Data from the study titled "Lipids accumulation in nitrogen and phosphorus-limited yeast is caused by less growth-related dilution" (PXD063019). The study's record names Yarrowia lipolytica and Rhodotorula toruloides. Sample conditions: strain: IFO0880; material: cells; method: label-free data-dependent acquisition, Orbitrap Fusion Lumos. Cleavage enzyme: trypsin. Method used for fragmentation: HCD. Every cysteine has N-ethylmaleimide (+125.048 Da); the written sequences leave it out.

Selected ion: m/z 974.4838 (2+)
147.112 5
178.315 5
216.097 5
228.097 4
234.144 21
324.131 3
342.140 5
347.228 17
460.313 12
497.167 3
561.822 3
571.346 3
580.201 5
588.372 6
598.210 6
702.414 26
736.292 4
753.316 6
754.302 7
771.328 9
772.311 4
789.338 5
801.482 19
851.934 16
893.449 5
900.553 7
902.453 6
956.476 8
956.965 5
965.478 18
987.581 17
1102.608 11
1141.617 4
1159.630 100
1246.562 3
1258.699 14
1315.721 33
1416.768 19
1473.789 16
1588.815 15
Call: GSTNN[Deamidated]GTGVGDSVVNQLLSK
Confidence in the match: 99%
Could also be: none found
Modifications: deamidation on N5 | Elemental formula: C79H134N24O33 | Calculated mass: 1946.9545 Da | Precursor mass error: -0.8 ppm | Explained intensity: 88% | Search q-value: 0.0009 | Stretches of unproven order: G1-S2
Fragment ions: y1 = 147.112, internal-TN = 216.097, b3-H2O = 228.097, y2 = 234.144, b4-H2O = 342.140, y3 = 347.228, y4 = 460.313, y5-NH3 = 571.346, y5 = 588.372, y6 = 702.414, b9-H2O = 771.328, b9-NH3 = 772.311, b9 = 789.338, y7 = 801.482, y17(2+) = 851.934, y18-H2O(2+) = 893.449, y8 = 900.553, y18(2+) = 902.453, precursor-H2O(2+) = 965.478, y9 = 987.581, y10 = 1102.608, y11-H2O = 1141.617, y11 = 1159.630, b14 = 1246.562, y12 = 1258.699, y13 = 1315.721, y14 = 1416.768, y15 = 1473.789, y16 = 1588.815